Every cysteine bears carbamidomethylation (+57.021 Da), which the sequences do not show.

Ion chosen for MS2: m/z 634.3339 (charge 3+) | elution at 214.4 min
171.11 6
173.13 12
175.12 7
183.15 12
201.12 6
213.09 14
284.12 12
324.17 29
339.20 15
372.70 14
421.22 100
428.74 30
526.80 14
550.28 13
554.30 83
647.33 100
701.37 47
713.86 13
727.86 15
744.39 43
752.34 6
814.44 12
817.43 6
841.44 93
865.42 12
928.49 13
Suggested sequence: FGWGLTVAVEPPELETR [high]
Modified residues: none
Elemental formula: C88H133N21O26
Calculated mass: 1899.9731 Da
Bonds covered: 4 of 16
Observed mass: 1899.980 Da
Order not shown by the fragments: F1-E10, E13-T16
Peak assignments:
421.22: y7^2+
647.33: y5
841.44: y7
744.39: y6
324.17: y5^2+
372.70: y6^2+
173.13: int(TV-CO)
175.12: y1
201.12: int(TV)
171.11: int(GL)

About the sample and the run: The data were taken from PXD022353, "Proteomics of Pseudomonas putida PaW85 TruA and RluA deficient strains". The biological source of the sample is Pseudomonas putida KT2440. Recorded for this sample: strain: PaW85 (KT2440 isogenic); material: whole cells; genotype: truA deletion; medium: M9 glucose + casamino acids; time: mid-log phase. Proteins were subjected to digestion with trypsin. MS used: LTQ Orbitrap XL.